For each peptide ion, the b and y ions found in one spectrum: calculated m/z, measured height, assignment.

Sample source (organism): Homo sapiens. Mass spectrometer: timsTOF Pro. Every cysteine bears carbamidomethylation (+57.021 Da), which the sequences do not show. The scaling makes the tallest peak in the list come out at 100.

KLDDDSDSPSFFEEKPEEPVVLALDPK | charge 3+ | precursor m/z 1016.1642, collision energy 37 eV
244.166 70 y2
472.240 28 b4
472.277 80 y4
543.314 27 y5
653.866 66 y12++
656.398 52 y6
717.914 38 y13++
755.466 39 y7
789.326 35 b7
876.358 57 b8
994.025 37 y17++
1037.541 58 y18++
1048.453 24 b18++
1080.630 19 y10
1086.067 61 y19++
1096.979 56 b19++
1129.583 72 y20++
1187.097 100 y21++
1207.511 41 b11
1288.108 60 b23++
1288.126 55 y23++
1306.725 36 y12
1402.163 55 b25++
1403.153 51 y25++

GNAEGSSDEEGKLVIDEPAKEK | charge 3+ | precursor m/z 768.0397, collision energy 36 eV
243.109 100 b3
276.155 31 y2
351.195 35 y6++
372.151 27 b4
404.250 6 y3
408.709 39 y7++
429.173 41 b5
465.251 25 y8++
475.287 26 y4
514.785 40 y9++
516.205 31 b6
572.340 33 y5
603.237 22 b7
687.313 38 b14++
701.383 29 y6
792.928 28 y14++
816.410 28 y7
847.306 6 b9
850.441 68 y15++
893.957 41 y16++
929.494 6 y8
937.473 28 y17++
965.984 40 y18++
1028.562 45 y9
1030.505 51 y19++
1033.370 29 b11
1066.024 23 y20++
1141.646 27 y10
1161.465 21 b12
1326.763 6 y12
1373.618 12 b14
1486.702 26 b15

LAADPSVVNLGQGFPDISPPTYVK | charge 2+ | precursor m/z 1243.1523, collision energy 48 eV
371.193 51 b4
409.245 46 y3
555.277 64 b6
607.345 51 y5
654.346 76 b7
704.398 100 y6
753.414 76 b8
791.430 64 y7
867.457 35 b9
904.514 25 y8
980.541 66 b10
1019.541 22 y9
1037.563 32 b11
1116.594 42 y10
1165.621 31 b12
1222.643 26 b13
1320.683 19 y12
1369.711 58 b14
1581.791 37 b16

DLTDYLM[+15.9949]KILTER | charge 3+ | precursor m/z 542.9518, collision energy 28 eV
510.300 56 y8++
518.293 46 y4
591.831 49 y9++
631.377 39 y5
699.869 100 y11++
726.868 55 b12++
906.508 47 y7
1019.592 18 y8

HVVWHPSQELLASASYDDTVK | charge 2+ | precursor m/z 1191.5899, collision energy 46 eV
336.203 30 b3
347.229 64 y3
462.256 24 y4
522.282 52 b4
577.283 43 y5
659.341 100 b5
827.378 60 y7
898.415 25 y8
985.447 41 y9
1100.527 12 b9
1282.652 49 y12

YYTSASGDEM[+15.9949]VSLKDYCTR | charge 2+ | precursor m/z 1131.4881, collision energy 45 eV
327.134 87 b2
436.197 97 y3
586.251 74 b5
599.261 71 y4
714.288 44 y5
730.304 71 b7
842.383 71 y6
845.331 49 b8
1042.499 64 y8
1141.567 77 y9
1417.645 48 y11
1532.672 56 y12
1663.716 100 b15

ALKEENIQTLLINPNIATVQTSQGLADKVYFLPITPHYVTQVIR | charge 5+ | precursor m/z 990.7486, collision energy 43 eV
508.288 48 y8++
514.275 93 b9++
556.814 44 y9++
570.817 100 b10++
571.309 61 b5
627.359 19 b11++
683.901 81 b12++
685.352 34 b6
712.406 26 y12++
768.948 76 y13++
798.436 60 b7
878.509 27 y7
926.494 11 b8
973.549 62 y16++
1027.542 21 b9
1037.596 75 y17++
1112.621 10 y9
1140.626 45 b10
1196.658 64 b22++
1213.669 34 y10
1215.681 19 y21++
1253.710 49 b11
1366.794 10 b12
1373.750 10 y24++
1480.837 9 b13

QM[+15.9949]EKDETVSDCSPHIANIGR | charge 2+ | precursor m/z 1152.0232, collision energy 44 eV
459.267 100 y4
530.305 58 y5
648.266 61 b5
777.308 59 b6
877.500 63 y8
964.532 13 y9
1124.563 55 y10
1179.483 14 b10

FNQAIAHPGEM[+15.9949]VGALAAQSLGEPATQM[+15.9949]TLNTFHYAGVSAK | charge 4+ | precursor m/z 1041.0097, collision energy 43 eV
262.119 17 b2
390.177 22 b3
461.214 25 b4
461.272 25 y5
532.309 19 y6
574.298 16 b5
606.777 24 b11++
645.336 11 b6
656.311 14 b12++
684.822 26 b13++
695.372 25 y7
720.340 30 b14++
776.882 25 b15++
778.382 27 y14++
782.394 9 b7
812.401 20 b16++
832.431 13 y8
842.412 20 y15++
847.920 23 b17++
911.949 17 b18++
955.465 25 b19++
976.980 23 y18++
1012.007 5 b20++
1040.518 100 b21++
1041.502 66 y19++
1070.012 41 y20++
1126.554 17 y21++
1170.070 27 y22++
1194.590 8 y11
1234.100 34 y23++
1269.618 13 y24++
1305.137 32 y25++
1439.674 13 b14

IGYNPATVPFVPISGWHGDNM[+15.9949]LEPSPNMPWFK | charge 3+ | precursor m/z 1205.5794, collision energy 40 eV
448.219 100 b4
545.272 50 b5
577.313 45 y4
616.309 16 b6
717.357 21 b7
816.425 72 b8
919.449 28 y7
1006.482 35 y8
1060.546 34 b10
1103.534 41 y9
1159.615 14 b11
1180.035 18 y20++
1228.562 8 y21++
1256.602 26 b23++
1256.667 7 b12
1278.096 63 y22++
1348.644 34 b25++
1400.156 43 y24++
1449.691 26 y25++
1584.260 49 y28++

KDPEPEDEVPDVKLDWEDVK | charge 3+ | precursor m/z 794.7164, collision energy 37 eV
244.129 27 b2
246.181 100 y2
361.208 40 y3
470.225 39 b4
470.698 56 b8++
490.251 41 y4
516.772 49 y8++
520.233 19 b9++
566.306 55 y9++
672.346 86 y11++
676.330 7 y5
696.320 20 b6
721.880 35 y12++
791.357 14 y6
796.396 48 b14++
811.347 29 b7
853.910 34 b15++
904.441 41 y7
940.389 40 b8
956.962 78 y16++
1011.471 38 b17++
1021.484 32 y17++
1032.536 30 y8
1039.458 41 b9
1068.984 40 b18++
1070.010 59 y18++
1127.524 36 y19++
1131.604 15 y9
1246.631 14 y10
1251.538 25 b11
1343.684 33 y11
1350.606 7 b12